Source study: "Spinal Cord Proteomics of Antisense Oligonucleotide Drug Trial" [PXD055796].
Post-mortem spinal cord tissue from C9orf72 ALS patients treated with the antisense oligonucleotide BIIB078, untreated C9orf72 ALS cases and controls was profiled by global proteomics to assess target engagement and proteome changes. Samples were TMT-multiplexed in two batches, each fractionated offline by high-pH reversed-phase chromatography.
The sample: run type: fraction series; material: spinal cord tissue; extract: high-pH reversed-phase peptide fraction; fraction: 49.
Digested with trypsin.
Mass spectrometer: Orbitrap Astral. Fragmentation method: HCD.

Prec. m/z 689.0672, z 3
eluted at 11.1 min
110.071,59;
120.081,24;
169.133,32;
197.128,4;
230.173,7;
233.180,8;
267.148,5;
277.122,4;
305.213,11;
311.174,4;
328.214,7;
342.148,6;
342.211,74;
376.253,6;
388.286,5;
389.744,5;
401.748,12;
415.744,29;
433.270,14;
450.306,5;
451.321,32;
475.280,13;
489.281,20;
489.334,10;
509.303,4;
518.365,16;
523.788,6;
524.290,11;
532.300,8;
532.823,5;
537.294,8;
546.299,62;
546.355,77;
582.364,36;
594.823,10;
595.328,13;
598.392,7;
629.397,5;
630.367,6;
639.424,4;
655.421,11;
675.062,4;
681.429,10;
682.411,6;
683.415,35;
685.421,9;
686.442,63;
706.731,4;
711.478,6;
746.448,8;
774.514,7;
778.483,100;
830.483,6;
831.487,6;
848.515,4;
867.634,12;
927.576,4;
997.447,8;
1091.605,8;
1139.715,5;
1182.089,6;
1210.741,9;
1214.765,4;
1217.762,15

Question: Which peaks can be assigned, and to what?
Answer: 778.483 is y4, 546.355 is b3, 342.211 is b4^2+, 546.299 is b7^2+, 110.071 is immonium H, 582.364 is y2, 683.415 is b4, 451.321 is y1, 169.133 is int. PV-28, 415.744 is b5^2+, 120.081 is immonium F, 489.281 is b6^2+, 518.365 is a3, 433.270 is b2, 595.328 is b8^2+ isotope, 524.290 is int. PVPVM, 655.421 is a4, 305.213 is intact tag, 681.429 is y3, 594.823 is b8^2+, 537.294 is b7-18^2+, 1091.605 is b7, 830.483 is b5, 831.487 is b5 isotope, 376.253 is b1, 389.744 is y4^2+, 197.128 is int. PV

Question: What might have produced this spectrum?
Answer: [+304.2071]-AGLHFFNPVPVMK[+304.2071] [firm, 99%]

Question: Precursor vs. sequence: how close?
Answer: Calculated m/z: 689.0686; error: -2.0 ppm.

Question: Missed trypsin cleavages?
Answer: No.

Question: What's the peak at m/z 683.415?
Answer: m/z: 683.415 | Ion: b4 | Description: the first 4 residues (AGLH), charge 1+